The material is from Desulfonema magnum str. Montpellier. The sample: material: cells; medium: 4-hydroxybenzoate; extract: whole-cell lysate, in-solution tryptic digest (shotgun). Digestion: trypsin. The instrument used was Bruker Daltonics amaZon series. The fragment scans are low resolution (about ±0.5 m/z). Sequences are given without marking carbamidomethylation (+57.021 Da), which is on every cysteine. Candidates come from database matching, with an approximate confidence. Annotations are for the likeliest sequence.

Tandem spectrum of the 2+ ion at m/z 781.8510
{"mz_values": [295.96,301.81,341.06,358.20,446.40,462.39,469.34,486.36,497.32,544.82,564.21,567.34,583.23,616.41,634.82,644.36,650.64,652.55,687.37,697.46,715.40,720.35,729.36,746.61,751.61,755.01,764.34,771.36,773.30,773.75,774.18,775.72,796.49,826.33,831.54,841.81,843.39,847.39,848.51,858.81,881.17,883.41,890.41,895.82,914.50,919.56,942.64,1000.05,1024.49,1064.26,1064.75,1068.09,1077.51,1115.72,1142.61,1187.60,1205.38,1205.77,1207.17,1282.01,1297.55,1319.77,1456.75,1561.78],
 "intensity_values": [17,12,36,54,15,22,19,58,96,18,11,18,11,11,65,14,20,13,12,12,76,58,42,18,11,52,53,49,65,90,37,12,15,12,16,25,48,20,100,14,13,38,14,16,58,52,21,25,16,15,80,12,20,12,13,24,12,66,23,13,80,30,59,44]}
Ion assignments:
  358.20 y3+
  486.36 y4+
  720.35 y6+
  848.51 y8+
  919.56 y9+
  634.82 y12++
  497.32 b4+
  644.36 b5+
  715.40 b6+
  843.39 b8+
  914.50 b9+
  1077.51 b10+
  1319.77 b12+
  831.54 y8-NH3+
  697.46 b6-H2O+
  1187.60 b11-H2O+
  616.41 a5+
  687.37 a6+
  469.34 y4-NH3+ or a4+
  773.30 p-H2O++
  773.75 p-NH3++
ID: YMMAFAGAAYQNPK 99%
Calculated monoisotopic mass: 1561.7058 Da; Precursor error: -11.7 ppm; Explained intensity: 47%; Backbone bonds with an ion: 9 of 13; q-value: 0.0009; Source protein: Glutaconyl-CoA decarboxylase, subunit alpha (gcdA, A0A975BV09); Location: 548-561; Measured neutral mass: 1561.687 Da; Order not fixed by the main ion series: Y1-M2, M3-A4, G7-A8, P13-K14